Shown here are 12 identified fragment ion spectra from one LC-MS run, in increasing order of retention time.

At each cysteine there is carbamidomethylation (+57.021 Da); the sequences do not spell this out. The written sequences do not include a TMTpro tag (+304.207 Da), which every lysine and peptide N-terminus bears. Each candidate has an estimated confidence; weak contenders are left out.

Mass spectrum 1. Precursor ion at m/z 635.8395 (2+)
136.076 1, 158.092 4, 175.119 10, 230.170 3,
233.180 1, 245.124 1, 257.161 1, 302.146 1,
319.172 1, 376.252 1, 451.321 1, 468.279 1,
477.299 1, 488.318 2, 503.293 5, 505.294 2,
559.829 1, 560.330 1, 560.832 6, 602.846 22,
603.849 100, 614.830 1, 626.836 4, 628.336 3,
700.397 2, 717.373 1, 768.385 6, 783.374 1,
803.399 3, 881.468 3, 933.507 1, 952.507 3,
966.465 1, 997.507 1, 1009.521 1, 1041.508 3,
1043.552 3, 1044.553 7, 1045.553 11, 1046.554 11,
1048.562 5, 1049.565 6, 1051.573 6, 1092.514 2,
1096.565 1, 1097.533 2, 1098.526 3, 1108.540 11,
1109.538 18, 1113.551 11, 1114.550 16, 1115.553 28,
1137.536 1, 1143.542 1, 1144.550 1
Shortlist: {"YGNELAGSR": "90%"}
Formula: C48[13C]7H88N14[15N]2O18; Order not fixed by the main ion series: G2-E4
Identified fragments: {"y(1)": 175.119, "y(3)": 319.172, "y(5)": 503.293, "y(8)": 803.399, "b(1)": 468.279, "b(4)": 768.385, "b(5)": 881.468, "b(6)": 952.507, "b(7)": 1009.521, "b(8)": 1096.565, "y(1)-NH3": 158.092, "y(2)-NH3": 245.124, "y(3)-NH3": 302.146, "prec-H2O 2+": 626.836, "immonium Y": 136.076}

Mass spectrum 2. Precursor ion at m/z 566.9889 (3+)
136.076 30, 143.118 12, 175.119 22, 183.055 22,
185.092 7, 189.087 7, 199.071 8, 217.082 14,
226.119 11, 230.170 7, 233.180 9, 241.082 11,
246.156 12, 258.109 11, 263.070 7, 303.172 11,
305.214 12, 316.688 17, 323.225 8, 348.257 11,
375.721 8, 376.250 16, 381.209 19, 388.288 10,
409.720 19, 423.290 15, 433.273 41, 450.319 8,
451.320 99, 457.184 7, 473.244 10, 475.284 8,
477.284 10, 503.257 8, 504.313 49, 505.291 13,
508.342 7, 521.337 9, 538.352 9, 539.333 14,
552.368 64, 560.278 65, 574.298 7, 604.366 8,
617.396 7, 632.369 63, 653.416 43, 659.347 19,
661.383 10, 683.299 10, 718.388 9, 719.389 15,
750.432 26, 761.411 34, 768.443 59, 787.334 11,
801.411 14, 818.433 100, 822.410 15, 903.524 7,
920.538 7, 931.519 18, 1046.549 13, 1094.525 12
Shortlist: {"GAAQEGLDTTK": "99%"}
Formula: C60[13C]14H125N15[15N]4O25; Order not fixed by the main ion series: G1-A2
Identified fragments: {"y(1)": 451.320, "y(2)": 552.368, "y(3)": 653.416, "y(4)": 768.443, "b(2)": 433.273, "b(3)": 504.313, "b(4)": 632.369, "b(5)": 761.411, "b(6)": 818.433, "b(7)": 931.519, "b(8)": 1046.549, "y(4)-H2O": 750.432, "y(4)-H2O 2+": 375.721, "y(6)-H2O": 920.538, "b(6)-NH3": 801.411, "a(7)": 903.524, "internal-DT-CO": 189.087, "internal-DT-H2O": 199.071, "internal-DT": 217.082, "internal-QE": 258.109, "whole tag": 305.214}
Looks chimeric with: NAHSATTWSGQYVGGAEAR (4+), giving y(1) 175.119, y(2) 246.156, y(5) 503.257, y(6) 560.278, y(7) 659.347, y(8) 822.410, y(11) 1094.525

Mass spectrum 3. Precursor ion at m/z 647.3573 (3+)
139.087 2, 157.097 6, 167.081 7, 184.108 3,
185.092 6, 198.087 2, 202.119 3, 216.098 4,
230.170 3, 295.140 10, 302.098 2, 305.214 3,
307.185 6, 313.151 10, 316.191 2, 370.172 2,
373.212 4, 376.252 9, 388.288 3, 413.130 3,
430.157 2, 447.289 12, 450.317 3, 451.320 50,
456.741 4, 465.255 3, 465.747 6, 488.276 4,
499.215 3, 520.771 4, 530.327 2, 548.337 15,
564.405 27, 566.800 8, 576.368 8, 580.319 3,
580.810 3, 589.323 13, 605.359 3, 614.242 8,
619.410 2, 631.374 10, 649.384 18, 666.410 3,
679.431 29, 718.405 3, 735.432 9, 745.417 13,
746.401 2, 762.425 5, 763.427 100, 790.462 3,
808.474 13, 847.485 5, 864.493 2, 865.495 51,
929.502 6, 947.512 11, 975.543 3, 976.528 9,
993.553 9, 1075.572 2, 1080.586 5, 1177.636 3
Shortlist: {"AATTNPSQGEDLK": "99%"}
Formula: C70[13C]14H140N18[15N]4O29; Order not fixed by the main ion series: none
Identified fragments: {"y(1)": 451.320, "y(2)": 564.405, "y(3)": 679.431, "y(4)": 808.474, "y(5)": 865.495, "y(6)": 993.553, "y(7)": 1080.586, "y(8)": 1177.636, "y(8) 2+": 589.323, "b(1)": 376.252, "b(2)": 447.289, "b(3)": 548.337, "b(4)": 649.384, "b(5)": 763.427, "b(7)": 947.512, "b(8)": 1075.572, "y(4)-H2O": 790.462, "y(5)-H2O": 847.485, "y(6)-H2O": 975.543, "y(6)-NH3": 976.528, "y(6)-H2O 2+": 488.276, "y(8)-H2O 2+": 580.319, "y(8)-NH3 2+": 580.810, "b(3)-H2O": 530.327, "b(4)-H2O": 631.374, "b(5)-H2O": 745.417, "b(5)-NH3": 746.401, "b(7)-H2O": 929.502, "a(5)": 735.432, "internal-PS-CO": 157.097, "internal-PS-H2O": 167.081, "internal-PS": 185.092, "internal-TN-H2O": 198.087, "internal-TN": 216.098, "internal-TNP-H2O": 295.140, "internal-GED": 302.098, "internal-TNP": 313.151, "internal-PSQG": 370.172, "internal-QGED": 430.157, "internal-PSQGE": 499.215, "internal-PSQGED": 614.242, "whole tag": 305.214}

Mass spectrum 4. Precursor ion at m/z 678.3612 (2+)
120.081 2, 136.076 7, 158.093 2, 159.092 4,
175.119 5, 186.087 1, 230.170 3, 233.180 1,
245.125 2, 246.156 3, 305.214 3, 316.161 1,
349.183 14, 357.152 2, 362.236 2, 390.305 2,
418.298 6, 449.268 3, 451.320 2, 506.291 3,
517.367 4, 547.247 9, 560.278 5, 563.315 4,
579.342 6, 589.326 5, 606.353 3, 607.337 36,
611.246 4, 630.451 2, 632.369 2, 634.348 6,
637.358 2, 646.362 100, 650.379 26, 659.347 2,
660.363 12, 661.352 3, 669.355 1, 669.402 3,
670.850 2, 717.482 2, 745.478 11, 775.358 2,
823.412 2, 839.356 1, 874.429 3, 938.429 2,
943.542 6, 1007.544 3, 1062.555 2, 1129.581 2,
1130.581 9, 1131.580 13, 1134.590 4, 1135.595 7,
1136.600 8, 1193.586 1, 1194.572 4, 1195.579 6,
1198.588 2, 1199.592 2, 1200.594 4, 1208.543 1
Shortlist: {"LVLDM(+15.99)DSSR": "90%"}
Formula: C50[13C]7H99N13[15N]2O20S; Order not fixed by the main ion series: M5-D6
Identified fragments: {"y(1)": 175.119, "y(3)": 349.183, "y(5)": 611.246, "y(7)": 839.356, "y(8)": 938.429, "b(1)": 418.298, "b(2)": 517.367, "b(3)": 630.451, "b(4)": 745.478, "b(6)": 1007.544, "y(1)-NH3": 158.093, "y(2)-NH3": 245.125, "y(5)-CH4SO": 547.247, "y(7)-CH4SO": 775.358, "y(8)-CH4SO": 874.429, "b(6)-CH4SO": 943.542, "a(1)": 390.305, "a(4)": 717.482, "prec-CH4SO 2+": 646.362, "prec-H2O 2+": 669.355, "whole tag": 305.214}

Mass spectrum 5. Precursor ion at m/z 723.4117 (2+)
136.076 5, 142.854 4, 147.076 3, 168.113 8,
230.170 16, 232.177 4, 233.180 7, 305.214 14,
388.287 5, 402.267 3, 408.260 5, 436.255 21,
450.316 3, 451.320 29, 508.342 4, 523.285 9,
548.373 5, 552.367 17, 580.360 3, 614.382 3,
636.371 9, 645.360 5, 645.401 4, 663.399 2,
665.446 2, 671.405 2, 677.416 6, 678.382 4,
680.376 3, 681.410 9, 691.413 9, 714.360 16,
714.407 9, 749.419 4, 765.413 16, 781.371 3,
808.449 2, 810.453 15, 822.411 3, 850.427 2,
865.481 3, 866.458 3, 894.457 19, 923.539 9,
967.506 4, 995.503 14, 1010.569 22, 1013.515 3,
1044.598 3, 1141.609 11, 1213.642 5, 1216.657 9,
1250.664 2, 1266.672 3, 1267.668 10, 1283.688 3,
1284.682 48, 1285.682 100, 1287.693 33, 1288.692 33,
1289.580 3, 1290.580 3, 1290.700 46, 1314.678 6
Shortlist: {"MSLEETK": "99%"}
Formula: C50[13C]14H110N10[15N]4O20S; Order not fixed by the main ion series: none
Identified fragments: {"y(1)": 451.320, "y(2)": 552.367, "y(3)": 681.410, "y(4)": 810.453, "y(5)": 923.539, "y(6)": 1010.569, "b(1)": 436.255, "b(2)": 523.285, "b(3)": 636.371, "b(4)": 765.413, "b(5)": 894.457, "b(6)": 995.503, "y(3)-H2O": 663.399, "a(1)": 408.260, "a(5)": 866.458, "a(6)": 967.506, "prec-H2O 2+": 714.407, "whole tag": 305.214}

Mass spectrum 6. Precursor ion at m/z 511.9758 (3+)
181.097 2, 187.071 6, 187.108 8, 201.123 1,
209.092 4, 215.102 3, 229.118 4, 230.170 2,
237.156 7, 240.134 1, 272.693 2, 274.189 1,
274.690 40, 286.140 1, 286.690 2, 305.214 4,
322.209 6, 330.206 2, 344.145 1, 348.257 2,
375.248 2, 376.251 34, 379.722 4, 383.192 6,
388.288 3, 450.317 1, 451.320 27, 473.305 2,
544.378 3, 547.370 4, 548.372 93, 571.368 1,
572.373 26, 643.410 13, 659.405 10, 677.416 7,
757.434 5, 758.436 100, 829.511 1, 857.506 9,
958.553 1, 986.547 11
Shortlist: {"APVADVEPK": "99%"}
Formula: C57[13C]14H118N12[15N]4O20; Order not fixed by the main ion series: none
Identified fragments: {"y(1)": 451.320, "y(2)": 548.372, "y(2) 2+": 274.690, "y(3)": 677.416, "b(1)": 376.251, "b(2)": 473.305, "b(3)": 572.373, "b(4)": 643.410, "b(5)": 758.436, "b(6)": 857.506, "b(7)": 986.547, "y(3)-H2O": 659.405, "y(3)-H2O 2+": 330.206, "a(1)": 348.257, "a(3)": 544.378, "a(6)": 829.511, "a(7)": 958.553, "internal-AD": 187.071, "internal-DV-CO": 187.108, "internal-VE-CO": 201.123, "internal-DV": 215.102, "internal-VE": 229.118, "internal-VAD": 286.140, "internal-DVE": 344.145, "internal-PVAD": 383.192, "whole tag": 305.214}

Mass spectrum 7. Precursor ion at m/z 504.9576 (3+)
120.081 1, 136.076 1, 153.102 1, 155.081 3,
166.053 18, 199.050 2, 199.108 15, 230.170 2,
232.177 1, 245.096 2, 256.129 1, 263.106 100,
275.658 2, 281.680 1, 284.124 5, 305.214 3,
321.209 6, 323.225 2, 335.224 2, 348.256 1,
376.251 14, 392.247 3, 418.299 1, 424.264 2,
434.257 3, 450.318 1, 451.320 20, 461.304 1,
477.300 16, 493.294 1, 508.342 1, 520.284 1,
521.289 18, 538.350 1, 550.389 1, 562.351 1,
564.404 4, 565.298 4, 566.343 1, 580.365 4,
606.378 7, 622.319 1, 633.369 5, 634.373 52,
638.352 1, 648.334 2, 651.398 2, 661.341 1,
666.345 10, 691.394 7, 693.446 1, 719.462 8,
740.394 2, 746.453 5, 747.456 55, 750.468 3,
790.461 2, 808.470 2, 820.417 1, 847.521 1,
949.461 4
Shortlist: {"EMTPGEIK": "90%"}
Formula: C54[13C]14H115N11[15N]4O20S; Order not fixed by the main ion series: none
Identified fragments: {"y(1)": 451.320, "y(2)": 564.404, "y(3)": 693.446, "y(4)": 750.468, "y(5)": 847.521, "y(5) 2+": 424.264, "b(1)": 434.257, "b(2)": 565.298, "b(3)": 666.345, "b(5)": 820.417, "b(6)": 949.461, "b(3)-H2O": 648.334, "a(3)": 638.352, "whole tag": 305.214}

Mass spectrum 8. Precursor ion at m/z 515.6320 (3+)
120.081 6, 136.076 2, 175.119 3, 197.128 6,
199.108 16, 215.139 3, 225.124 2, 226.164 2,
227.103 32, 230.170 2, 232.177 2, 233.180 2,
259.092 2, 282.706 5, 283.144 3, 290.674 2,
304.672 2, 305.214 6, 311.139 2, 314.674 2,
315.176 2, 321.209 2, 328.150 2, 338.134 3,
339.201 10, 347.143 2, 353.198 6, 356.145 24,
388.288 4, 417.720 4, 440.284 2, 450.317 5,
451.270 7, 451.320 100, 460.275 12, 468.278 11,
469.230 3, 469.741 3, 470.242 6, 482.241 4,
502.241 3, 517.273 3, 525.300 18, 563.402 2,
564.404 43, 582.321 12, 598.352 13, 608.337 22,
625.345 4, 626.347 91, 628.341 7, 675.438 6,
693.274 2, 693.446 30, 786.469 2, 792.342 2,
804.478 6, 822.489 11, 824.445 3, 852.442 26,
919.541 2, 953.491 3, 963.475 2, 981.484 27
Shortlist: {"YGTPEELK": "99%"}
Formula: C58[13C]14H115N11[15N]4O21; Order not fixed by the main ion series: none
Identified fragments: {"y(1)": 451.320, "y(1) 2+": 226.164, "y(2)": 564.404, "y(2) 2+": 282.706, "y(3)": 693.446, "y(4)": 822.489, "y(5)": 919.541, "y(5) 2+": 460.275, "b(1)": 468.278, "b(2)": 525.300, "b(3)": 626.347, "b(5)": 852.442, "b(6)": 981.484, "y(3)-H2O": 675.438, "y(4)-H2O": 804.478, "y(5)-H2O 2+": 451.270, "b(3)-H2O": 608.337, "b(6)-H2O": 963.475, "a(1)": 440.284, "a(3)": 598.352, "a(5)": 824.445, "a(6)": 953.491, "internal-TP": 199.108, "internal-PE": 227.103, "internal-EE": 259.092, "internal-TPE": 328.150, "internal-PEE-H2O": 338.134, "internal-PEE": 356.145, "internal-PEEL": 469.230, "immonium Y": 136.076, "whole tag": 305.214}

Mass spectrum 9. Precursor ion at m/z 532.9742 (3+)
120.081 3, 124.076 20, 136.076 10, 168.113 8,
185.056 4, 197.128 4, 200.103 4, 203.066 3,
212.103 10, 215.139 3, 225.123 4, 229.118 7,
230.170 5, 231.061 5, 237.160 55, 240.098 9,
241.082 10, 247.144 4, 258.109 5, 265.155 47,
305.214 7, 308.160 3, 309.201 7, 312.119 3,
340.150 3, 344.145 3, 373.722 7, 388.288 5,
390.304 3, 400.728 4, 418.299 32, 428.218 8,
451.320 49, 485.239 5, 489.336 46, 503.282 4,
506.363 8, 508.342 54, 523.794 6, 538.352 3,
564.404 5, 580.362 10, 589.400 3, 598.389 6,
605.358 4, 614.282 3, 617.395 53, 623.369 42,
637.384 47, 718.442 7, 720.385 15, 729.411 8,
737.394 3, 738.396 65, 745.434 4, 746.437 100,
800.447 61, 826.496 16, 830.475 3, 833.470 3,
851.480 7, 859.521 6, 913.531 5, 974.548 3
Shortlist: {"LAQELDDGK": "99%"}
Formula: C57[13C]14H119N13[15N]4O23; Order not fixed by the main ion series: none
Identified fragments: {"y(1)": 451.320, "y(2)": 508.342, "y(3)": 623.369, "y(4)": 738.396, "y(5)": 851.480, "b(1)": 418.299, "b(2)": 489.336, "b(3)": 617.395, "b(4)": 746.437, "b(5)": 859.521, "b(6)": 974.548, "y(3)-H2O": 605.358, "y(4)-H2O": 720.385, "y(5)-H2O": 833.470, "b(4)-NH3": 729.411, "a(1)": 390.304, "a(3)": 589.400, "a(4)": 718.442, "internal-AQ": 200.103, "internal-DD-CO": 203.066, "internal-LD": 229.118, "internal-DD": 231.061, "internal-QE-H2O": 240.098, "internal-QE": 258.109, "internal-LDD": 344.145, "whole tag": 305.214}

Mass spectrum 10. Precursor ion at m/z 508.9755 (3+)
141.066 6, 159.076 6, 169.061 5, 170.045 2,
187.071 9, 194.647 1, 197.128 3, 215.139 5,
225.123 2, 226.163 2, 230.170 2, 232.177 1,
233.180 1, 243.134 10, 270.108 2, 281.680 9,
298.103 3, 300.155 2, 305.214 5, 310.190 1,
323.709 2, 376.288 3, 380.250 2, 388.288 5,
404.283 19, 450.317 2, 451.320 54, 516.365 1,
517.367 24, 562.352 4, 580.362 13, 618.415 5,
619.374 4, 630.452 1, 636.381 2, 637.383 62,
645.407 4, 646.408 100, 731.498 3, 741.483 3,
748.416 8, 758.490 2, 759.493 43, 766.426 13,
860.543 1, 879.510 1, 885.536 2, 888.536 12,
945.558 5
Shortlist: {"VLELEGEK": "99%"}
Formula: C56[13C]14H119N11[15N]4O21; Order not fixed by the main ion series: none
Identified fragments: {"y(1)": 451.320, "y(1) 2+": 226.163, "y(2)": 580.362, "y(3)": 637.383, "y(4)": 766.426, "y(5)": 879.510, "b(1)": 404.283, "b(2)": 517.367, "b(3)": 646.408, "b(4)": 759.493, "b(5)": 888.536, "b(6)": 945.558, "y(2)-H2O": 562.352, "y(2)-H2O 2+": 281.680, "y(3)-H2O": 619.374, "y(3)-H2O 2+": 310.190, "y(4)-H2O": 748.416, "b(4)-H2O": 741.483, "a(1)": 376.288, "a(3)": 618.415, "a(4)": 731.498, "a(5)": 860.543, "internal-EG-CO": 159.076, "internal-EG-H2O": 169.061, "internal-EG": 187.071, "internal-LE-CO": 215.139, "internal-LE-H2O": 225.123, "internal-LE": 243.134, "internal-LEG": 300.155, "whole tag": 305.214}

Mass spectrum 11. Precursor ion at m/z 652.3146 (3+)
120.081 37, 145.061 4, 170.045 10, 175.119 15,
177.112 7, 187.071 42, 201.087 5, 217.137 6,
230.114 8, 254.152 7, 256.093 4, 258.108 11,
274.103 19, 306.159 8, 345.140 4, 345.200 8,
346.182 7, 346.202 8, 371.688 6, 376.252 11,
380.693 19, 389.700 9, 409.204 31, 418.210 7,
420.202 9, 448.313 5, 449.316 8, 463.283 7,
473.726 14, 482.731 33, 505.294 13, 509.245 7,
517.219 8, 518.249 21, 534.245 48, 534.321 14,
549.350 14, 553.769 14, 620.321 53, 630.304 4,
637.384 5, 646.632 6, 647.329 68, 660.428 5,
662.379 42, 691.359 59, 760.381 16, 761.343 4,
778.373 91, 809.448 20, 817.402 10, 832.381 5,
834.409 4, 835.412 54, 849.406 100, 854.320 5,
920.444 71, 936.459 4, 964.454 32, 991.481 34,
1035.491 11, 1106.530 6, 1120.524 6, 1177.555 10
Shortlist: {"AEDASGEAAAMLNNMR": "99%"}
Formula: C72[13C]7H132N22[15N]2O29S2; Order not fixed by the main ion series: S5-G6
Identified fragments: {"y(1)": 175.119, "y(2)": 306.159, "y(3)": 420.202, "y(4)": 534.245, "y(5)": 647.329, "y(6)": 778.373, "y(7)": 849.406, "y(8)": 920.444, "y(9)": 991.481, "y(10)": 1120.524, "b(1)": 376.252, "b(2)": 505.294, "b(3)": 620.321, "b(4)": 691.359, "b(6)": 835.412, "b(7)": 964.454, "b(8)": 1035.491, "b(9)": 1106.530, "b(10)": 1177.555, "y(4)-NH3": 517.219, "y(5)-NH3": 630.304, "y(6)-NH3": 761.343, "y(7)-NH3": 832.381, "b(5)-H2O": 760.381, "b(6)-H2O": 817.402, "a(7)": 936.459, "internal-SG": 145.061, "internal-DA": 187.071, "internal-EA": 201.087, "internal-DAS-H2O": 256.093, "internal-GEA": 258.108, "internal-DAS": 274.103, "internal-ASGE": 345.140}

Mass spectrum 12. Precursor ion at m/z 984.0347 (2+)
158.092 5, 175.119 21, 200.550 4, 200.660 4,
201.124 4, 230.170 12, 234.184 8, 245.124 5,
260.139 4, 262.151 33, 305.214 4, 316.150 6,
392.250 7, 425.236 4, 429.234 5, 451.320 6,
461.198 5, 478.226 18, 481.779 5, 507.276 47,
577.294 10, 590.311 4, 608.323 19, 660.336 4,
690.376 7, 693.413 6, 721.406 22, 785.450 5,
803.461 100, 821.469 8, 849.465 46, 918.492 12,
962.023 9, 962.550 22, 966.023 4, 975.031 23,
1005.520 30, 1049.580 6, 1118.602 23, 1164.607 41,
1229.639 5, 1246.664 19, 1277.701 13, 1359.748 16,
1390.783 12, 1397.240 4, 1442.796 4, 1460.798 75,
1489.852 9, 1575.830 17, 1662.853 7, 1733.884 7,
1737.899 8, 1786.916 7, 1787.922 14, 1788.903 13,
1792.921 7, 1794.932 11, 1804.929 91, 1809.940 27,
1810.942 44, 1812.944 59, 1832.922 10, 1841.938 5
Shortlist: {"SDTLQISDLLVSESR": "99%"}
Formula: C77[13C]7H144N20[15N]2O31; Order not fixed by the main ion series: S12-E13
Identified fragments: {"y(1)": 175.119, "y(2)": 262.151, "y(4)": 478.226, "y(5)": 577.294, "y(6)": 690.376, "y(7)": 803.461, "y(8)": 918.492, "y(9)": 1005.520, "y(10)": 1118.602, "y(11)": 1246.664, "y(12)": 1359.748, "y(13)": 1460.798, "y(14)": 1575.830, "b(1)": 392.250, "b(2)": 507.276, "b(3)": 608.323, "b(4)": 721.406, "b(5)": 849.465, "b(6)": 962.550, "b(7)": 1049.580, "b(8)": 1164.607, "b(9)": 1277.701, "b(10)": 1390.783, "b(11)": 1489.852, "y(1)-NH3": 158.092, "y(2)-NH3": 245.124, "y(4)-NH3": 461.198, "y(7)-H2O": 785.450, "y(11)-NH3": 1229.639, "y(13)-H2O": 1442.796, "b(3)-H2O": 590.311, "a(4)": 693.413, "a(5)": 821.469, "prec-H2O 2+": 975.031, "internal-IS": 201.124, "internal-ISD": 316.150, "internal-ISDL": 429.234, "whole tag": 305.214}

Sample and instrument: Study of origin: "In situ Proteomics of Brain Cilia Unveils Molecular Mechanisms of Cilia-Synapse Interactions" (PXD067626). The sample comes from Mus musculus. Sample details: extract: streptavidin-enriched biotinylated proteins; fraction: fraction 4. Proteins were digested with trypsin. Fragmentation was carried out by HCD.